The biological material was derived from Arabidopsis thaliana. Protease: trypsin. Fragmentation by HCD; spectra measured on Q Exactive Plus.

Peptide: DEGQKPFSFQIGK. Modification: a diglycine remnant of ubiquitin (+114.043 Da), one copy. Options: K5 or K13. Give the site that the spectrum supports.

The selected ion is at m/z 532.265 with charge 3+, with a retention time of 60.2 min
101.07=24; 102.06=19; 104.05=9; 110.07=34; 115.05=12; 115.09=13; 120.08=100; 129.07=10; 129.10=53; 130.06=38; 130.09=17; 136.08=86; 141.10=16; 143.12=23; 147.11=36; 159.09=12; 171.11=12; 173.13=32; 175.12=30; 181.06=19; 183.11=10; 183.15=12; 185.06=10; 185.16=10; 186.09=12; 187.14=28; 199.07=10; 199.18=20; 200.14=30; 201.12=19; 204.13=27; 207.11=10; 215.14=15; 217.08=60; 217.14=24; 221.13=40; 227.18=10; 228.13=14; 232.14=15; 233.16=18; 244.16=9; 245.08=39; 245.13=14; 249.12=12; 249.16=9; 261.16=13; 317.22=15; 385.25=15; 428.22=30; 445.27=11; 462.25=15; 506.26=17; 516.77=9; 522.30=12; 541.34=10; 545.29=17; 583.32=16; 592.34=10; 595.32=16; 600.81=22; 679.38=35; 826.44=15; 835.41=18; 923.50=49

The site turns out to be K5: DEGQK(+114.04)PFSFQIGK. The assignment to K5 agrees with y1 at 147.11, y6 at 679.38 and y8 at 923.50, while the assignment to K13 does not.

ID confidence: very high
Matched peaks: y1 at 147.11, y2 at 204.13, y3 at 317.22, y4 at 445.27, y5 at 592.34, y6 at 679.38, y7 at 826.44, y8 at 923.50, y8²⁺ at 462.25, y9²⁺ at 583.32, b2 at 245.08, y1-H2O at 129.10, y1-NH3 at 130.09, a2 at 217.08, GQK(+114.04) internal at 428.22, imm Q at 101.07, imm E at 102.06, imm F at 120.08